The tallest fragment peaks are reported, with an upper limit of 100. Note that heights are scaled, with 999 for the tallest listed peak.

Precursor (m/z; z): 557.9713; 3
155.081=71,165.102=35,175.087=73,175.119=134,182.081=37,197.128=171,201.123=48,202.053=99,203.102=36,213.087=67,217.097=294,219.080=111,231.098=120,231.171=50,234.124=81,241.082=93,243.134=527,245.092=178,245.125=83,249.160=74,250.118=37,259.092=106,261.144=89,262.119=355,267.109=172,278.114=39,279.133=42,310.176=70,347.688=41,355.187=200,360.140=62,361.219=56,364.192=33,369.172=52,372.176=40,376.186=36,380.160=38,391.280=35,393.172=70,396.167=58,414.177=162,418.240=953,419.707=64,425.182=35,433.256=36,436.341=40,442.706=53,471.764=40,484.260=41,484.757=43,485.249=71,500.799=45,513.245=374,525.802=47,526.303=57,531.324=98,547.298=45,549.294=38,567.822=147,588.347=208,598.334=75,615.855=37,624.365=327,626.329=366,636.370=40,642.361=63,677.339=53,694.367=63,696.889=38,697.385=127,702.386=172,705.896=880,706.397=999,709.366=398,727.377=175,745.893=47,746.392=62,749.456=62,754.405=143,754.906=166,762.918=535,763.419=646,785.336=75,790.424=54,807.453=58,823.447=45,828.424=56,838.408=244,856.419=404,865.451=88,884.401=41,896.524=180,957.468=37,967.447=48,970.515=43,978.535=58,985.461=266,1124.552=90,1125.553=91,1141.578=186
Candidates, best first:
* FNYLRIYNGIGVSR (firm, 99%)
Mods: none
Mass error: +1.7 ppm
Explained intensity: 52%
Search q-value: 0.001
Measured neutral mass: 1670.892 Da
Order taken from the database: V12-S13
Assigned peaks: 706.397: y12++ M+1, 418.240: y4+, 705.896: y12++, 763.419: y13++ M+1, 762.918: y13++, 262.119: b2+, 624.365: y11++, 588.347: y6+, 1141.578: b9+, 245.092: b2-NH3+, 702.386: y7+, 754.906: y13-NH3++ M+1, 567.822: y10++, 754.405: y13-NH3++, 175.119: y1+, 697.385: y12-NH3++, 531.324: y5+, 1125.553: b9-NH3+ M+1, 1124.552: b9-NH3+, 865.451: y8+, 245.125: y2-NH3+, 234.124: a2+, 694.367: b5+, 978.535: y9+, 807.453: b6+, 361.219: y3+, 790.424: b6-NH3+, 677.339: b5-NH3+, 547.298: int NYLR, 970.515: b7+, 347.688: b5++, 696.889: y12-H2O++, 615.855: y11-NH3++, 433.256: int YLR, 425.182: b3+

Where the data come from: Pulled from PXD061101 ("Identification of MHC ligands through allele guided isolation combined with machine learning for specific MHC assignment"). This sample is of Homo sapiens origin. There was no protease digestion in this experiment. Instrument: Q Exactive; fragmentation: HCD.